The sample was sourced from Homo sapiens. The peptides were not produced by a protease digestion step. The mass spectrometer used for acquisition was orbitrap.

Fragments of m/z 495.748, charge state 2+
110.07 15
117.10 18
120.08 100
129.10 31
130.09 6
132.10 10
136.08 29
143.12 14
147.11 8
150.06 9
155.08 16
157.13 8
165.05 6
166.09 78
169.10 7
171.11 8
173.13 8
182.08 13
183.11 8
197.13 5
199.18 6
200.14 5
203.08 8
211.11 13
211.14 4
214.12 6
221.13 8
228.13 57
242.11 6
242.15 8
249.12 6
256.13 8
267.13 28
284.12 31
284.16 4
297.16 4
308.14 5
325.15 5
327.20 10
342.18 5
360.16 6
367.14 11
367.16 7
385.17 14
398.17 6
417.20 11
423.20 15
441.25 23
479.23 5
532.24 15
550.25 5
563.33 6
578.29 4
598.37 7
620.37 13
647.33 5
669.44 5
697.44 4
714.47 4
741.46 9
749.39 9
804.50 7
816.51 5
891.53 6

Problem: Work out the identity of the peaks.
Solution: 166.09: y1 +F, 267.13: y2 +T, 550.25: y5 +PGE, 228.13: b2 +VQ, 327.20: b3 +V, 441.25: b4 +N, 249.12: y2-H2O, 532.24: y5-H2O, 211.11: b2-NH3, 578.29: b6-NH3, 200.14: a2, 155.08: internal PG, 214.12: internal VN, 284.12: internal PGE, 342.18: internal QVN, 385.17: internal PGET, 398.17: internal NPGE, 120.08: immonium F

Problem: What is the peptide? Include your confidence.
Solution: VQVNPGETF
Probability: 99%

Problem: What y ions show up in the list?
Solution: y1, y2 and y5.